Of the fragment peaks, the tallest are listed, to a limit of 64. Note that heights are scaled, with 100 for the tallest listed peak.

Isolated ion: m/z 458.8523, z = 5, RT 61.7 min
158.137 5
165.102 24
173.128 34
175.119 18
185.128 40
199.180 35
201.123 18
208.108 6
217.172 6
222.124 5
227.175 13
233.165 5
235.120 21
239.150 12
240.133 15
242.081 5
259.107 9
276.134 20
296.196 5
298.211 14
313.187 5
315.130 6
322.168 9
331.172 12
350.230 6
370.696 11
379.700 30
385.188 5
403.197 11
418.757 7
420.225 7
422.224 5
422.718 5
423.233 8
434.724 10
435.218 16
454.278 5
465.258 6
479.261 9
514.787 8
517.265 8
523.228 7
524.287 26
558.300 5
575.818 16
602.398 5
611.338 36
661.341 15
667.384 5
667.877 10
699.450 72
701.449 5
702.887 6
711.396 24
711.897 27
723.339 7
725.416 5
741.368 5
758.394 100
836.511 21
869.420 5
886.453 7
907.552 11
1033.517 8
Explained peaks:
  175.119 y1+ +R
  423.233 y3+ +FT
  524.287 y4+ +T
  661.341 y5+ +H
  331.172 y5++
  758.394 y6+ +P
  379.700 y6++
  886.453 y7+ +Q
  1033.517 y8+ +F
  517.265 y8++
  420.225 b3+ +QKY
  702.887 b12++
  322.168 y5-H2O++
  741.368 y6-NH3+
  370.696 y6-H2O++
  869.420 y7-NH3+
  434.724 y7-H2O++
  435.218 y7-NH3++
  239.150 b2-H2O+
  240.133 b2-NH3+
  403.197 b3-NH3+
  422.224 b7-H2O++
  422.718 b7-NH3++
  479.261 b8-NH3++
  313.187 internal-PSK
Sequence: QKYPSKEIVAIFQPHTFTR
Assignment confidence: highly likely
Also possible: nothing close
Mods: none
Molecular formula: C107H164N28O28
Theoretical neutral mass: 2289.2270 Da
Precursor error: -0.8 ppm
Cleavages seen: 8 of 18
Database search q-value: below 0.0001
Precursor neutral mass: 2289.225 Da
Order not shown by the fragments: Q1-Y3, P4-I11, F17-T18

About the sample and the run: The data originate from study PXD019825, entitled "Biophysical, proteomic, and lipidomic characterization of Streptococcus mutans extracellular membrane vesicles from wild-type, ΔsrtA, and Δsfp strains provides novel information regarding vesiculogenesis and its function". Origin (species): Streptococcus mutans serotype C. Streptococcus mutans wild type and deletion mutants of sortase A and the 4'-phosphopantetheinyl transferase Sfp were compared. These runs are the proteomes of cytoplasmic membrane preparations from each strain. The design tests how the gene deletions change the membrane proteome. Sample details: material: cytoplasmic membrane; medium: Terleckyj defined medium; genotype: srtA deletion. Proteins were cut into peptides with trypsin. Tandem mass spectra were obtained on Q Exactive HF.